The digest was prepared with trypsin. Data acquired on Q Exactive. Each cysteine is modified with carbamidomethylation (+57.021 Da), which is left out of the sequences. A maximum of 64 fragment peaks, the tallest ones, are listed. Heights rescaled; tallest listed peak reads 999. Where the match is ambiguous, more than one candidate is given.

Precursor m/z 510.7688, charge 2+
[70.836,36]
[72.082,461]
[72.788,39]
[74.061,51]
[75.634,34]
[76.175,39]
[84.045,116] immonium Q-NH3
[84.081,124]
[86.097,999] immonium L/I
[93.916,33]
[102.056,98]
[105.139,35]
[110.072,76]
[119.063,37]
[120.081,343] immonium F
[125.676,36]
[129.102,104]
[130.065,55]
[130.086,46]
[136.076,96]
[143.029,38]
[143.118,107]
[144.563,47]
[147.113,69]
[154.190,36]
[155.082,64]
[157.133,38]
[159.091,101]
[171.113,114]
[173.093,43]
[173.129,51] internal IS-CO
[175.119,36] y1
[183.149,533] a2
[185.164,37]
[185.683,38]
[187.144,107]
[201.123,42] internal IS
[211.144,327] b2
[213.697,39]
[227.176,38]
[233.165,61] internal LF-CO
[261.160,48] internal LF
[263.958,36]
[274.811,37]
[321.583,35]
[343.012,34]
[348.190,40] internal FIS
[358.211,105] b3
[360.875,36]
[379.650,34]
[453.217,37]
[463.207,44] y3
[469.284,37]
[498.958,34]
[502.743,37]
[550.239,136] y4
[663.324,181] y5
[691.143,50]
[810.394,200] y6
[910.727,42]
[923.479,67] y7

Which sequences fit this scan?
PLFISQCR
Estimated confidence: 0.99

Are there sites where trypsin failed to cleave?
None.

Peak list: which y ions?
y1, y3, y4, y5, y6 and y7.